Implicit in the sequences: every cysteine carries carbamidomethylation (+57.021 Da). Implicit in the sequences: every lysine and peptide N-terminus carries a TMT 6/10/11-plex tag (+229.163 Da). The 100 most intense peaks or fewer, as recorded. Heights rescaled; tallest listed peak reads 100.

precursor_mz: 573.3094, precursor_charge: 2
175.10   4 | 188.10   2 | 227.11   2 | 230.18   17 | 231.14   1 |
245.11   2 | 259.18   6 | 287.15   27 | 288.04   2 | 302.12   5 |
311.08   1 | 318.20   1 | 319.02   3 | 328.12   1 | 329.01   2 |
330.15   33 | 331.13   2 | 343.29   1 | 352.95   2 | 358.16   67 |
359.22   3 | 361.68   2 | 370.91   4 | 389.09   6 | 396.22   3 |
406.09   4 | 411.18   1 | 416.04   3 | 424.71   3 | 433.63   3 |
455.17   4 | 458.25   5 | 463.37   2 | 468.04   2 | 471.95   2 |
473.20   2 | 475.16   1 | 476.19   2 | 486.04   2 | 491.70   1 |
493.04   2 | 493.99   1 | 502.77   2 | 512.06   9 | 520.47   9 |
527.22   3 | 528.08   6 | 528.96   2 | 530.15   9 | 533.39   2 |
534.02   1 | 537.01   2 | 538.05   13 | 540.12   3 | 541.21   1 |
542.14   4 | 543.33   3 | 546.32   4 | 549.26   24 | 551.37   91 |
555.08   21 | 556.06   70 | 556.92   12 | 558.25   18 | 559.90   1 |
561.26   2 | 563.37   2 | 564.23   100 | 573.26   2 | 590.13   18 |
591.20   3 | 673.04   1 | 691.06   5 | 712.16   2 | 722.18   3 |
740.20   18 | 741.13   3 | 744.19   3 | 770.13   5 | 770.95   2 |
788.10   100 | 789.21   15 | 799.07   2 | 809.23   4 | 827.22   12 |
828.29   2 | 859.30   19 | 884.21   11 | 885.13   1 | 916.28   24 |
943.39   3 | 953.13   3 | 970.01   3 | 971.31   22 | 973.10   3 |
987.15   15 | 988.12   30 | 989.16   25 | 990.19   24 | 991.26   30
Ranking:
1. GAPTPSSGSR (99%)
PTMs: only the fixed ones | Elemental formula: C44[13C]4H81N14[15N]O17 | Monoisotopic mass: 1144.6039 Da | Precursor error: +0.3 ppm | Bond coverage: 9 of 9 | Protein match: Microtubule cross-linking factor 1 (Mtcl1, Q3UHU5) | Location: 240-249 | Protein's organism: Mus musculus
Identified fragments:
175.10  y1
287.15  b1
319.02  y3
330.15  a2
358.16  b2
359.22  b2 isotope
389.09  y4-NH3
406.09  y4
455.17  b3
493.04  y5
528.08  a4
538.05  b4-H2O
556.06  b4
556.92  b4 isotope
564.23  p-H2O++
590.13  y6
591.20  y6 isotope
691.06  y7
722.18  b6-H2O
740.20  b6
741.13  b6 isotope
770.13  y8-H2O
770.95  y8-H2O isotope
788.10  y8
789.21  y8 isotope
809.23  b7-H2O
827.22  b7
828.29  b7 isotope
859.30  y9
884.21  b8
885.13  b8 isotope
971.31  b9

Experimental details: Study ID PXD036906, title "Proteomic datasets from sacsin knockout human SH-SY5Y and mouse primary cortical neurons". The sample comes from Mus musculus. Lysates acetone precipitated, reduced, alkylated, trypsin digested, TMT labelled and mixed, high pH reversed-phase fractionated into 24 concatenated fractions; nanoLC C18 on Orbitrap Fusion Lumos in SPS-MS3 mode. Digest: trypsin. Fragmentation mode: CID. The fragment scans are low resolution (about ±0.5 m/z).